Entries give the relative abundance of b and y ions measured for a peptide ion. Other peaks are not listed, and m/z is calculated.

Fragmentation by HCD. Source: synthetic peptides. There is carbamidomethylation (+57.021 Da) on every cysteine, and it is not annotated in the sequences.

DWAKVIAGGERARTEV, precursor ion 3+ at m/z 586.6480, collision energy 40
[579.815,100] "y11^2"|[629.349,88] "y12^2"|[728.915,81] "y14^2"|[693.397,59] "y13^2"|[302.114,42] "b2"|[523.273,17] "y10^2"|[366.212,6] "y6^2"|[373.151,6] "b3"|[575.315,6] "y5"|[600.314,5] "b5"
[118.086,4] "y1"|[487.754,4] "y9^2"|[501.246,4] "b4"|[1045.538,4] "y10"|[1158.623,4] "y11"|[504.278,3] "y4"|[974.501,3] "y9"|[459.244,2] "y8^2"|[731.416,2] "y6"|[430.733,1] "y7^2"

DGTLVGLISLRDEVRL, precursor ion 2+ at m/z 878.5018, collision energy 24
[820.988,100] "y15^2"|[387.271,28] "y3"|[516.314,14] "y4"|[812.954,10] "b15^2"|[1369.732,10] "b13"|[1240.690,9] "b12"|[856.477,6] "b9"|[274.103,2] "b3"|[387.187,2] "b4"|[486.256,2] "b5"
[631.341,2] "y5"|[635.878,1] "y11^2"|[685.412,1] "y12^2"

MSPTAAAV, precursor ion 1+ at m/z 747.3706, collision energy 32
[529.298,100] "y6"|[219.080,60] "b2"|[559.254,36] "b6"|[488.217,26] "b5"|[630.292,20] "b7"|[417.180,15] "b4"|[189.123,8] "y2"|[331.198,6] "y4"|[316.133,3] "b3"|[432.245,3] "y5"
[260.160,2] "y3"

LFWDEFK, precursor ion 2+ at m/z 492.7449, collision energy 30
[724.330,100] "y5"|[871.398,42] "y6"|[294.181,17] "y2"|[538.251,17] "y4"|[261.160,11] "b2"|[423.224,8] "y3"|[147.113,4] "y1"|[436.203,3] "y6^2"

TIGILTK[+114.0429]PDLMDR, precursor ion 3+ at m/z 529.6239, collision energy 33
[746.350,100] "y6"|[215.139,19] "b2"|[534.270,16] "y4"|[1089.536,13] "y8"|[272.160,12] "b3"|[988.488,12] "y7"|[175.119,11] "y1"|[545.271,11] "y8^2"|[385.245,8] "b4"|[494.748,8] "y7^2"
[601.814,8] "y9^2"|[373.679,7] "y6^2"|[649.297,7] "y5"|[1202.620,7] "y9"|[421.186,6] "y3"|[686.866,3] "y11^2"

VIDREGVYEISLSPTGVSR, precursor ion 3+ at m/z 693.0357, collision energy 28
[616.341,100] "y6"|[703.373,97] "y7"|[1061.526,59] "b9"|[903.489,53] "y9"|[816.457,30] "y8"|[704.378,26] "y13^2"|[769.420,26] "b7"|[531.267,25] "b9^2"|[308.674,20] "y6^2"|[932.484,18] "b8"
[631.325,12] "b11^2"|[1174.610,12] "b10"|[1261.642,12] "b11"|[519.289,8] "y5"|[1016.573,8] "y10"|[352.190,7] "y7^2"|[731.383,6] "b13^2"|[418.241,5] "y4"|[587.809,5] "b10^2"|[670.352,5] "b6"
[213.160,4] "b2"|[466.745,4] "b8^2"|[1374.726,4] "b12"|[175.119,3] "y1"|[1145.616,3] "y11"|[1461.758,3] "b13"|[262.151,2] "y2"|[613.330,2] "b5"|[932.974,2] "y17^2"|[484.288,1] "b4"